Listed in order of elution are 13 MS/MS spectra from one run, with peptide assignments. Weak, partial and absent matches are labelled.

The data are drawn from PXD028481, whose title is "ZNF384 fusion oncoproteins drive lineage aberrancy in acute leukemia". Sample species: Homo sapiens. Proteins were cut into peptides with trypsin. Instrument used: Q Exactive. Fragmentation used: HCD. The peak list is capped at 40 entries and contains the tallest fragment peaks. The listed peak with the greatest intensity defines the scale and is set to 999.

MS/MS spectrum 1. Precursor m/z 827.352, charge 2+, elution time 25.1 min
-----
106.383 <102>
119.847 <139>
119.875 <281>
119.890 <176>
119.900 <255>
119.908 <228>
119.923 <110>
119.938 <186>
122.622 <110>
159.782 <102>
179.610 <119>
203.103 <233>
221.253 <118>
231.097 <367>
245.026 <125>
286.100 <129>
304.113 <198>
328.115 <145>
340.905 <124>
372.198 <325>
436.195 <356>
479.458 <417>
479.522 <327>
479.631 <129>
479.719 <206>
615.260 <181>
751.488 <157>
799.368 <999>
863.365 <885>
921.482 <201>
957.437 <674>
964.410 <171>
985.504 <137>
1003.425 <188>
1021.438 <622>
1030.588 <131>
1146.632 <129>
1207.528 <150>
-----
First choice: TETDSVGTPQSN(+0.98)GGM(+15.99)R [0.90]
Modified residues: deamidation on N12 and oxidation on M15; Share of listed intensity explained: 57%; Protein match: Rac GTPase-activating protein 1 (RACGAP1, Q9H0H5); Protein positions: 270-285; Organism: Homo sapiens
Peak annotations: 203.103 a2 | 231.097 b2 | 286.100 int. TDS-H2O | 304.113 int. TDS | 372.198 y4-CH4SO | 436.195 y4 | 615.260 b6-H2O | 799.368 y8-CH4SO | 863.365 y8 | 957.437 y10-CH4SO | 964.410 y9 | 1003.425 y10-H2O | 1021.438 y10 | 1207.528 y12

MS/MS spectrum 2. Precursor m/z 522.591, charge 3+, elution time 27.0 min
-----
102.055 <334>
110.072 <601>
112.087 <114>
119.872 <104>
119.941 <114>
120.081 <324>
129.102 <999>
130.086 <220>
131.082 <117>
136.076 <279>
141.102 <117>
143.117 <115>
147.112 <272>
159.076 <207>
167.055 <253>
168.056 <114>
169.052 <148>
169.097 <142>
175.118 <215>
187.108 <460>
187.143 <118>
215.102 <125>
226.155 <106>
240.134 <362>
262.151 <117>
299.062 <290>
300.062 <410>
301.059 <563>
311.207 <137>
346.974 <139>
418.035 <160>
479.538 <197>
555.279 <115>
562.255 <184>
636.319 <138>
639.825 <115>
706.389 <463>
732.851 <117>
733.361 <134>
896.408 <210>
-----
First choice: TGENLRPQN(+0.98)GSTYK [0.75]; or TGEN(+0.98)LRPQNGSTYK [0.05]
Protein match: Zinc finger protein castor homolog 1 (CASZ1, Q86V15); Protein positions: 321-334; Organism: Homo sapiens
Peak annotations for the first candidate: 102.055 E immonium | 112.087 R-NH3 immonium | 129.102 y1-H2O | 130.086 y1-NH3 | 131.082 a2 | 136.076 Y immonium | 147.112 y1 | 159.076 b2 | 555.279 y5 | 639.825 y11^2+ | 732.851 y13^2+

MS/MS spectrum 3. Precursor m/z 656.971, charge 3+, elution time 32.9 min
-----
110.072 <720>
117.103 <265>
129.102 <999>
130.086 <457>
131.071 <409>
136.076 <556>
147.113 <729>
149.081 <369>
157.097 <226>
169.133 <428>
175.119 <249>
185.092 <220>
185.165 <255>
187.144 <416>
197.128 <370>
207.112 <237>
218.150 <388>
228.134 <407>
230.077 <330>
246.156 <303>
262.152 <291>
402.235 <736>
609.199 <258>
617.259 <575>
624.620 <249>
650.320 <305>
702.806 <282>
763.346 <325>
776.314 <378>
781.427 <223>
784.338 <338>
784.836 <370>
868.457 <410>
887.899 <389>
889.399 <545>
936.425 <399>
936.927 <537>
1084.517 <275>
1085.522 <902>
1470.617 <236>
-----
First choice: PPSSGEDYGRDATAYPSAK [0.90]
Modified residues: none; Share of listed intensity explained: 43%; Protein match: Transcription factor E2-alpha (TCF3, P15923); Protein positions: 186-204; Organism: Homo sapiens
Peak annotations: 129.102 y1-H2O | 130.086 y1-NH3 | 136.076 Y immonium | 147.113 y1 | 218.150 y2 | 402.235 y4 | 624.620 y18^3+ | 650.320 y12^2+ | 702.806 b14^2+ | 763.346 y14-H2O^2+ | 784.338 b15^2+ | 784.836 b15^2+ iso1 | 887.899 y17^2+ | 936.425 y18^2+ | 936.927 y18^2+ iso1

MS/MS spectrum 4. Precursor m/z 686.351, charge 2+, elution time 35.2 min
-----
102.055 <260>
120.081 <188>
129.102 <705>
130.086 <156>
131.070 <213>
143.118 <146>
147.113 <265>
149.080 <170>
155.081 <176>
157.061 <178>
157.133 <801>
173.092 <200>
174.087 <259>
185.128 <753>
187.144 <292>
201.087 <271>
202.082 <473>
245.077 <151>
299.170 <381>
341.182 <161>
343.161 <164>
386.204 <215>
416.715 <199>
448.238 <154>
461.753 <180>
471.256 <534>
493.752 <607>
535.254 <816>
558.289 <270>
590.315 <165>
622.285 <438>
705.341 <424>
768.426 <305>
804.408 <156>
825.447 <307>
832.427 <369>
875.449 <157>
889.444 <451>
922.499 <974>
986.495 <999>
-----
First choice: ALNSPGPLSPSGM(+15.99)K [0.95]
Modified residues: oxidation on M13; Share of listed intensity explained: 76%; Protein match: Transcription factor E2-alpha (TCF3, P15923); Protein positions: 131-144; Organism: Homo sapiens
Peak annotations: 129.102 y1-H2O | 130.086 y1-NH3 | 147.113 y1 | 155.081 int. PG | 157.133 a2 | 174.087 int. NS-CO | 185.128 b2 | 202.082 int. NS | 299.170 b3 | 386.204 b4 | 416.715 y8^2+ | 461.753 y10-CH4SO^2+ | 471.256 y5-CH4SO | 493.752 y10^2+ | 535.254 y5 | 558.289 y6-CH4SO | 622.285 y6 | 768.426 y8-CH4SO | 825.447 y9-CH4SO | 832.427 y8 | 889.444 y9 | 922.499 y10-CH4SO | 986.495 y10

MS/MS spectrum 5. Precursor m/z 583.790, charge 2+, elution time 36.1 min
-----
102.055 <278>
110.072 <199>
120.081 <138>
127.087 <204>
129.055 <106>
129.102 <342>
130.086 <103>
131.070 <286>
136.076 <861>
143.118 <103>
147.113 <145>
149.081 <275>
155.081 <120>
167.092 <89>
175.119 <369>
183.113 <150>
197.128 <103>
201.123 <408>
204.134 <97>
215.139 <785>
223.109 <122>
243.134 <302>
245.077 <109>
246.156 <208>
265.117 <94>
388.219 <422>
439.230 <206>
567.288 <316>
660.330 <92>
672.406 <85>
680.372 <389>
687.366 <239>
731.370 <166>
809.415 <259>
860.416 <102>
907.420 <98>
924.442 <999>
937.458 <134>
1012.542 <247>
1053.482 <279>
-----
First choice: EVSYGLEPSGK selected as M+1 [0.85]
Modified residues: none; Share of listed intensity explained: 30%; Protein match: Homeobox protein Hox-C11 (HOXC11, O43248); Protein positions: 72-82; Organism: Homo sapiens
Peak annotations: 102.055 a1 | 129.102 y1-H2O | 130.086 y1-NH3 | 136.076 Y immonium | 147.113 y1 | 201.123 a2 | 204.134 y2 | 388.219 y4 | 687.366 y7 | 937.458 y9

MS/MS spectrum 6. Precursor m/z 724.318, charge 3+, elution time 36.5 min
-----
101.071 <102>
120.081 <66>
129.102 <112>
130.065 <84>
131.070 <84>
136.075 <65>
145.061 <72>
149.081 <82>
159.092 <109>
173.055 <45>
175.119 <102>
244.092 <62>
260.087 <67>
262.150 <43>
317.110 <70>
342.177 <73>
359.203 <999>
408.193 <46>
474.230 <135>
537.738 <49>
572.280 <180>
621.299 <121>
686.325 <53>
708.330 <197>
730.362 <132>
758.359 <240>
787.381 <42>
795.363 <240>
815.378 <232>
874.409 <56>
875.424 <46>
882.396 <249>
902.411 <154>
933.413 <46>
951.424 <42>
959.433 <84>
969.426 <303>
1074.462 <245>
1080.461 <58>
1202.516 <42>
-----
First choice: RPSSGSWGSGDQSSSSFDPSR [0.99]
Modified residues: none; Share of listed intensity explained: 88%; Protein match: Transcription factor E2-alpha (TCF3, P15923); Protein positions: 53-73; Organism: Homo sapiens
Peak annotations: 101.071 Q immonium | 120.081 F immonium | 145.061 int. SG | 159.092 W immonium | 173.055 int. GD | 175.119 y1 | 244.092 int. DQ | 260.087 int. SGD | 262.150 y2 | 317.110 int. GSGD | 342.177 y3-NH3 | 359.203 y3 | 408.193 b8^2+ | 474.230 y4 | 537.738 b11^2+ | 572.280 b6 | 621.299 y5 | 708.330 y6 | 730.362 a7 | 758.359 b7 | 787.381 a8 | 795.363 y7 | 815.378 b8 | 882.396 y8 | 902.411 b9 | 951.424 y9-H2O | 959.433 b10 | 969.426 y9 | 1074.462 b11 | 1080.461 y10-NH3 | 1202.516 b12

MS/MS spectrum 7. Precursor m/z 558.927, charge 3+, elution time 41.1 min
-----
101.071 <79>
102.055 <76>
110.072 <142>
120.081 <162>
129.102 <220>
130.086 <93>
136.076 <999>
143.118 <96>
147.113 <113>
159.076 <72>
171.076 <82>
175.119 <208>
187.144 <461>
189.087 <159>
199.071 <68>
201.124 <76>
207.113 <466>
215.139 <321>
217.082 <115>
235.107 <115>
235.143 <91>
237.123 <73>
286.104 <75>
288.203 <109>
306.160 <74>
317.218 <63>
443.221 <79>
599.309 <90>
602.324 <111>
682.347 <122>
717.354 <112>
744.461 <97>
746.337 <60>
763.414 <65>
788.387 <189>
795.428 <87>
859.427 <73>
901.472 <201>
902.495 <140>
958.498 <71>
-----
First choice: AYTSETYLM(+15.99)K(+27.99)HMR [0.75]
Peak annotations: 102.055 E immonium | 110.072 H immonium | 136.076 Y immonium | 175.119 y1 | 207.113 a2 | 235.107 b2 | 306.160 y2 | 443.221 y3 | 599.309 y4 | 682.347 y5-CH4SO | 746.337 y5 | 795.428 y6-CH4SO | 859.427 y6 | 958.498 y7-CH4SO

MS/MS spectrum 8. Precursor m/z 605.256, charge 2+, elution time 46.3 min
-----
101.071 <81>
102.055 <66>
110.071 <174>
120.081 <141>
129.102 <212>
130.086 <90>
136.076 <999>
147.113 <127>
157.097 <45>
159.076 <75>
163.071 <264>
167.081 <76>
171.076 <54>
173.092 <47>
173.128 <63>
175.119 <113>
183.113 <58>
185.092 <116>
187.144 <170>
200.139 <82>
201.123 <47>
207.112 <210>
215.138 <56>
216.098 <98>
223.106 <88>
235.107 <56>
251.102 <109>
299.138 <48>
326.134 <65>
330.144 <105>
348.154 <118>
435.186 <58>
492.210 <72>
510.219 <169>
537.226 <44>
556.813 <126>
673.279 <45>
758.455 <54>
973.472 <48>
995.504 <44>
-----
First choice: GTSQYYPSYSG [0.99]
Modified residues: none; Share of listed intensity explained: 44%; Protein match: Transcription factor E2-alpha (TCF3, P15923); Protein positions: 145-155; Organism: Homo sapiens
Peak annotations: 101.071 Q immonium | 136.076 Y immonium | 159.076 b2 | 163.071 y2 | 326.134 y3 | 330.144 int. YPS-H2O | 348.154 int. YPS | 435.186 int. PSYS | 492.210 y5-H2O | 510.219 y5 | 537.226 b5 | 673.279 y6

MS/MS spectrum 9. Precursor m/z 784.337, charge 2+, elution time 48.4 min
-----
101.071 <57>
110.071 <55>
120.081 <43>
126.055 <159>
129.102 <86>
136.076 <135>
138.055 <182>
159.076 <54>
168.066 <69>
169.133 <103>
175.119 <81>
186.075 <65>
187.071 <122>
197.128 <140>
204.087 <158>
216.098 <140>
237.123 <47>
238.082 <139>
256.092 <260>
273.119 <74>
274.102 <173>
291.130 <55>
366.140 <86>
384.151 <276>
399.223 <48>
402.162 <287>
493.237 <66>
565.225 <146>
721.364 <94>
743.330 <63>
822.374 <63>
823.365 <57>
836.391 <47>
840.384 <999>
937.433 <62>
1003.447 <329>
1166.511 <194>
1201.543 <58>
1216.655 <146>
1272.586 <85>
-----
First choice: (+27.99)-GTSQYYPSYSGSSR [0.85]
Modified residues: formylation on the N-terminus; Share of listed intensity explained: 64%; Protein match: Transcription factor E2-alpha (TCF3, P15923); Protein positions: 145-158; Organism: Homo sapiens
Peak annotations: 101.071 Q immonium | 136.076 Y immonium | 159.076 a2 | 175.119 y1 | 187.071 b2 | 216.098 int. SQ | 256.092 b3-H2O | 274.102 b3 | 384.151 b4-H2O | 402.162 b4 | 493.237 y5 | 565.225 b5 | 743.330 y7 | 822.374 y8-H2O | 823.365 y8-NH3 | 840.384 y8 | 1003.447 y9 | 1166.511 y10

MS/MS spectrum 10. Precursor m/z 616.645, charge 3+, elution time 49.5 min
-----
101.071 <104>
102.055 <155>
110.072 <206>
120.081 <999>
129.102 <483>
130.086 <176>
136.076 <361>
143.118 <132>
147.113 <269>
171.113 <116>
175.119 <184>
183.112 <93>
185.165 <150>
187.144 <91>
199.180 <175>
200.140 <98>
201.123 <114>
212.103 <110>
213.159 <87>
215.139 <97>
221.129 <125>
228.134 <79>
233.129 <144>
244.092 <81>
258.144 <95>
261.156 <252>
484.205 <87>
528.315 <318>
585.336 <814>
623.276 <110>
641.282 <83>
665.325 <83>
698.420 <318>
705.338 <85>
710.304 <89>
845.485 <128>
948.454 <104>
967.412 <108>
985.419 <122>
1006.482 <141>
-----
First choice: ESHSSLSSSTFLGPGLGGK [0.90]
Modified residues: none; Share of listed intensity explained: 67%; Protein match: Transcription factor E2-alpha (TCF3, P15923); Protein positions: 83-101; Organism: Homo sapiens
Peak annotations: 102.055 a1 | 110.072 H immonium | 120.081 F immonium | 129.102 y1-H2O | 130.086 y1-NH3 | 143.118 int. LG-CO | 147.113 y1 | 171.113 int. LG | 183.112 int. SL-H2O | 201.123 int. SL | 212.103 int. GPG | 228.134 int. GLG | 261.156 y3 | 528.315 y6 | 585.336 y7 | 623.276 b6-H2O | 698.420 y8 | 710.304 b7-H2O | 845.485 y9 | 985.419 b10-H2O

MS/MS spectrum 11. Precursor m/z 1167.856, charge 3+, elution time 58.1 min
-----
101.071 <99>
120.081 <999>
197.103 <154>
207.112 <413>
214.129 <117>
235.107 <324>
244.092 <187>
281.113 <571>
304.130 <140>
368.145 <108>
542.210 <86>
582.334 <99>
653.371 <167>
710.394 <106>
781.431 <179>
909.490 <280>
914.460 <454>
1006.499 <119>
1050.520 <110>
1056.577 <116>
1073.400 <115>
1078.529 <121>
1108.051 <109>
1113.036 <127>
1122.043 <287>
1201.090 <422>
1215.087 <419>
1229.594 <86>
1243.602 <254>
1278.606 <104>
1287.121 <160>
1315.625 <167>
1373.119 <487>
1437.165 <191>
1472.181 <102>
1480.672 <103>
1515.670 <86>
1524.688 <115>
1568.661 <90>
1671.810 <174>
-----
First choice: GRPASLAGAQFGGSGLEDRPSSGSWGSGDQSSSSFD [0.99]
Modified residues: none; Share of listed intensity explained: 86%; Protein match: Transcription factor E2-alpha (TCF3, P15923); Protein positions: 35-70; Organism: Homo sapiens
Peak annotations: 101.071 Q immonium | 120.081 F immonium | 197.103 b2-NH3 | 207.112 int. SF-CO | 214.129 b2 | 235.107 int. SF | 244.092 int. DQ | 281.113 y2 | 368.145 y3 | 542.210 y5 | 582.334 b6 | 653.371 b7 | 710.394 b8 | 781.431 b9 | 909.490 b10 | 914.460 b19^2+ | 1006.499 b21^2+ | 1073.400 y11 | 1078.529 b23^2+ | 1113.036 b24-H2O^2+ | 1122.043 b24^2+ | 1215.087 b25^2+ | 1243.602 b26^2+ | 1278.606 b27-NH3^2+ | 1287.121 b27^2+ | 1315.625 b28^2+ | 1373.119 b29^2+ | 1437.165 b30^2+ | 1472.181 b31-NH3^2+ | 1480.672 b31^2+ | 1515.670 b32-NH3^2+ | 1671.810 b18

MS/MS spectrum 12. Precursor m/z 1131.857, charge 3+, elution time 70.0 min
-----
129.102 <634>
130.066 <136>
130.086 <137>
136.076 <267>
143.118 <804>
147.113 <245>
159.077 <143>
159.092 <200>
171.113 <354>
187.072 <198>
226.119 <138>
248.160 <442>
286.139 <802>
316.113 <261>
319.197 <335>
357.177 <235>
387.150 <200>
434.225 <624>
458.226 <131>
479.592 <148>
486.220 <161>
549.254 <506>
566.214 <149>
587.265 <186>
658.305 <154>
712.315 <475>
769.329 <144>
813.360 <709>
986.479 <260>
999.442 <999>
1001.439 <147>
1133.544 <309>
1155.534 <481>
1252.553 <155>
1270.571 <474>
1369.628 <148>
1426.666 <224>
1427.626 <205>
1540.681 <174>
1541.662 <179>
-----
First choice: AVDAETAEKAFKQYANDNGVDGVWTYDDATK selected as M+1 [0.55]; or AVDAETAEKAFKQYANDN(+0.98)GVDGVWTYDDATK [0.20]; or AVDAETAEKAFKQYAN(+0.98)DNGVDGVWTYDDATK [0.05]
Peak annotations for the first candidate: 129.102 y1-H2O | 130.086 y1-NH3 | 136.076 Y immonium | 143.118 a2 | 147.113 y1 | 159.077 int. DA-CO | 159.092 W immonium | 171.113 b2 | 187.072 int. DA | 248.160 y2 | 286.139 b3 | 316.113 int. DAE | 319.197 y3 | 357.177 b4 | 434.225 y4 | 458.226 b9^2+ | 486.220 b5 | 549.254 y5 | 587.265 b6 | 658.305 b7 | 712.315 y6 | 769.329 b8-H2O | 813.360 y7 | 986.479 b10 | 999.442 y8 | 1133.544 b11 | 1155.534 y10 | 1252.553 y11-H2O | 1369.628 y12 | 1540.681 y14

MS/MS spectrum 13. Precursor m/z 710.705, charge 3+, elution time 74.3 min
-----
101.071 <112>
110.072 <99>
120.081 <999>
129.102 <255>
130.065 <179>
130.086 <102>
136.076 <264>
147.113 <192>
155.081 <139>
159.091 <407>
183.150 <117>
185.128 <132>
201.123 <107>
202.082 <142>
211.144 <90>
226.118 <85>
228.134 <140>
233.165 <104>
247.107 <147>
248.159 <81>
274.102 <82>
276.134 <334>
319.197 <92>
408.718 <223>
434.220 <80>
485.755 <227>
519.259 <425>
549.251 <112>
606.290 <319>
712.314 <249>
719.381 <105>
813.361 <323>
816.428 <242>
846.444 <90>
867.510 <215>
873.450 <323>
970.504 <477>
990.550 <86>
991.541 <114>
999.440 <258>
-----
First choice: AGFLSGELALNSPGPLSPSGMK [0.90]
Modified residues: none; Share of listed intensity explained: 64%; Protein match: Transcription factor E2-alpha (TCF3, P15923); Protein positions: 123-144; Organism: Homo sapiens
Peak annotations: 101.071 a2 | 120.081 F immonium | 129.102 y1-H2O | 130.086 y1-NH3 | 147.113 y1 | 155.081 int. PG | 183.150 int. PL-CO | 185.128 int. LA | 201.123 int. LS | 202.082 int. NS | 211.144 int. PL | 228.134 int. LN | 274.102 int. SGE | 276.134 b3 | 408.718 y8^2+ | 485.755 y10^2+ | 519.259 y5 | 606.290 y6 | 719.381 y7 | 816.428 y8 | 873.450 y9 | 970.504 y10